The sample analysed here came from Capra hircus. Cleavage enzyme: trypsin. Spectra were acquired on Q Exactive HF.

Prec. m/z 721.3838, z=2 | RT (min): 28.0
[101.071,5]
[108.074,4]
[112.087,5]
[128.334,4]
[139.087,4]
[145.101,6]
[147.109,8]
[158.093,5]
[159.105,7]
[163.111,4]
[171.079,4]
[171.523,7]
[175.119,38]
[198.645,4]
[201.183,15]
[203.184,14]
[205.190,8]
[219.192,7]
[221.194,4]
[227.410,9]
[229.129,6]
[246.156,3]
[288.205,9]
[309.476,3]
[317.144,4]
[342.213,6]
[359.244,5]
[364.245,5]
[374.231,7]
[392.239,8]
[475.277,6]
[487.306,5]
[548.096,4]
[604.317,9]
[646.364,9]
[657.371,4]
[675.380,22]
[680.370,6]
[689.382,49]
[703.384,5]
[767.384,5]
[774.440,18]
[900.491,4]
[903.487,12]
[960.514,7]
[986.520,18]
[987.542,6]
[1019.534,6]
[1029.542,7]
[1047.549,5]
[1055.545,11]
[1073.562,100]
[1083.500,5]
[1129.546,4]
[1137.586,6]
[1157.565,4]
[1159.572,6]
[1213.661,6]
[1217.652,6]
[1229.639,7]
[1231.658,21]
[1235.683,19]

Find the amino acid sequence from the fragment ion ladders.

Precursor (2+) at m/z 721.3838: neutral mass 1440.753 Da.

We read the y series from the C-terminus, starting from water plus a proton (19.018):
y1 175.119: +156.101 = R
y2 246.156: +71.037 = A
y3 359.244: +113.088 = L/I
y4 487.306: +128.062 = Q
y6 675.380: +188.074 = a gap that could be G + M, or S + T
y7 774.440: +99.060 = V
y8 903.487: +129.047 = E
End of the y ladder to MH+: 538.27 = a gap that could be M(+15.99) + S, after taking off the terminal +304.21

b ladder from the N-terminus, baseline proton = 1.007:
b1 392.239: +391.232 = S with the terminal +304.21
b 767.384: +375.145 = residues left unassigned

From b 392.239, y 903.487 and the neutral mass: 147.04 = M(+15.99)

These singly charged ions give only part of the sequence: [+304.2054]-SM[+15.9949]EV(188.074 Da)QLAR. Mass does not tell L from I, so L stands for either.

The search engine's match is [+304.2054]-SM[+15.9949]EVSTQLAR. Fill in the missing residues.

- ST: calculated 188.080, observed 188.074
Total: 1440.755 Da calculated, 1440.753 Da from the precursor.

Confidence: 0.99
Peak assignments:
y1: 175.119
y2: 246.156
y3: 359.244
y4: 487.306
y6: 675.380
y7: 774.440
y8: 903.487
b1: 392.239
b4: 767.384
y1-17: 158.093
y2-17: 229.129
y3-17: 342.213
y6-18: 657.371
y9-64: 986.520
b7-64: 1019.534
a1: 364.245
precursor-64(2+): 689.382
internal STQ: 317.144
immonium Q: 101.071
immonium R-17: 112.087